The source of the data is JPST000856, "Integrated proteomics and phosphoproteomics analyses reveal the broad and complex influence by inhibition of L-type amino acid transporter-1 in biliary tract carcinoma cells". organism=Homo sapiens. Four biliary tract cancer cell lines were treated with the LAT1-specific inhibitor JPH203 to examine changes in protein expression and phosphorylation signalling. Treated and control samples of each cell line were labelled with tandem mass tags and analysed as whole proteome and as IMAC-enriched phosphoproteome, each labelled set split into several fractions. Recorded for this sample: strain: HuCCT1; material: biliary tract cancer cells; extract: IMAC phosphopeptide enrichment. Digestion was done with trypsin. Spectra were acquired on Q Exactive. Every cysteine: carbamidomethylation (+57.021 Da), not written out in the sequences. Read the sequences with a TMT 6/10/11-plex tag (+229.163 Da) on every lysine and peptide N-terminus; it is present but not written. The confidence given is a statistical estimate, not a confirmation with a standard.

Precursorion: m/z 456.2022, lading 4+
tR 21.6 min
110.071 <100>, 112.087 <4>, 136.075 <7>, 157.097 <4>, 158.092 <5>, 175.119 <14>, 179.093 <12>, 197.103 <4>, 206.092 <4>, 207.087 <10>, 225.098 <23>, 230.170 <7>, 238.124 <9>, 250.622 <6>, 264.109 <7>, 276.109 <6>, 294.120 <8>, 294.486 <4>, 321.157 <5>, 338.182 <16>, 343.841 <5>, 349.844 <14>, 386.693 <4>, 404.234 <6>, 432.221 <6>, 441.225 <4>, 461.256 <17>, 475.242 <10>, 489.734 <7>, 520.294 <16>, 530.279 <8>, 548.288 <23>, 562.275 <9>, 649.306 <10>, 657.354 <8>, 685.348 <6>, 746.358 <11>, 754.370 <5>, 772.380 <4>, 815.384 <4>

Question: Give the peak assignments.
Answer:
ion	m/z
y1 +R	175.119
y2 +Y	338.182
y3 +H	475.242
y3 2+	238.124
y4 +S	562.275
y5 +S	649.306
y6 +P	746.358
b2 +SS	404.234
b3 +G	461.256
b4 +S	548.288
b5 +H	685.348
b6 +S	772.380
b6 2+	386.693
y1-NH3	158.092
y2-NH3	321.157
y7-H3PO4	815.384
b4-H2O	530.279
b6-H2O	754.370
b8-H3PO4 2+	489.734
a4	520.294
a5	657.354
internal-SH-CO	197.103
internal-SH-H2O	207.087
internal-SH	225.098
imm(H)	110.071
imm(R-NH3)	112.087
imm(Y)	136.075
cleaved tag	230.170

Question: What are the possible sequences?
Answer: SSGSHSHS(+79.97)PSSHYR - 0.99

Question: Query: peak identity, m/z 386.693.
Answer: m/z 386.693: b6 2+, the first 6 residues (SSGSHS), charge 2+.

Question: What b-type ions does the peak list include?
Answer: b2, b3, b4, b5 and b6.